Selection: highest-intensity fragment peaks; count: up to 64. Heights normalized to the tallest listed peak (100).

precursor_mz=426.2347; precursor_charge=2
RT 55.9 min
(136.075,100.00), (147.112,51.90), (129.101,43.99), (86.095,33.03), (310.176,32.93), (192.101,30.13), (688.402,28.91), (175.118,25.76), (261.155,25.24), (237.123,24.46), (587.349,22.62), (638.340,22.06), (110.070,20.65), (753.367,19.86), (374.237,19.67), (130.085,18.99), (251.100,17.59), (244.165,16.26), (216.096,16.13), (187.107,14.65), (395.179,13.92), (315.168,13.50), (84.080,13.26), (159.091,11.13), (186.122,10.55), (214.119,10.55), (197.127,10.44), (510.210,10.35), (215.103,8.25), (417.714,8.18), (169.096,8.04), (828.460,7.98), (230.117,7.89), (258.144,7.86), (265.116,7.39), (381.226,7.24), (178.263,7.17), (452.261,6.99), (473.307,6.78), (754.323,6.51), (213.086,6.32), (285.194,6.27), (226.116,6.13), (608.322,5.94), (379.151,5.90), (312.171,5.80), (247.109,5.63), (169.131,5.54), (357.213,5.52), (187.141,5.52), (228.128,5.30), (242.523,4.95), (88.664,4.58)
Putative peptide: YTNVLNK - confident, 99%
Elemental formula: C38H62N10O12 | Monoisotopic mass: 850.4549 Da | Precursor error: -0.0 ppm | Matched intensity: 54% | Bond coverage: 6 of 6 | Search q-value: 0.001 | Neutral mass: 850.455 Da | Order taken from the database: none
Fragment assignments:
(136.075,100.00) [Imm-Y], (147.112,51.90) [y1], (129.101,43.99) [y1-H2O], (86.095,33.03) [Imm-L/I], (310.176,32.93) [?], (192.101,30.13) [?], (688.402,28.91) [y6], (175.118,25.76) [?], (261.155,25.24) [y2], (237.123,24.46) [a2], (587.349,22.62) [y5], (638.340,22.06) [?], (110.070,20.65) [?], (753.367,19.86) [?], (374.237,19.67) [y3], (130.085,18.99) [y1-NH3], (251.100,17.59) [?], (244.165,16.26) [?], (216.096,16.13) [int TN], (187.107,14.65) [?], (395.179,13.92) [?], (315.168,13.50) [?], (84.080,13.26) [Imm-K-NH3], (159.091,11.13) [?], (186.122,10.55) [int NV-CO], (214.119,10.55) [int NV], (197.127,10.44) [?], (510.210,10.35) [?], (215.103,8.25) [?], (417.714,8.18) [precursor-NH3 2+], (169.096,8.04) [?], (828.460,7.98) [?], (230.117,7.89) [?], (258.144,7.86) [?], (265.116,7.39) [b2], (381.226,7.24) [?], (178.263,7.17) [?], (452.261,6.99) [?], (473.307,6.78) [y4], (754.323,6.51) [?], (213.086,6.32) [?], (285.194,6.27) [?], (226.116,6.13) [?], (608.322,5.94) [?], (379.151,5.90) [?], (312.171,5.80) [?], (247.109,5.63) [b2-H2O], (169.131,5.54) [?], (357.213,5.52) [y3-NH3], (187.141,5.52) [?], (228.128,5.30) [?], (242.523,4.95) [?], (88.664,4.58) [?]

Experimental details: Recorded for this sample: organism: Saccharomyces cerevisiae. Digestion enzyme: trypsin. Fragmentation by HCD.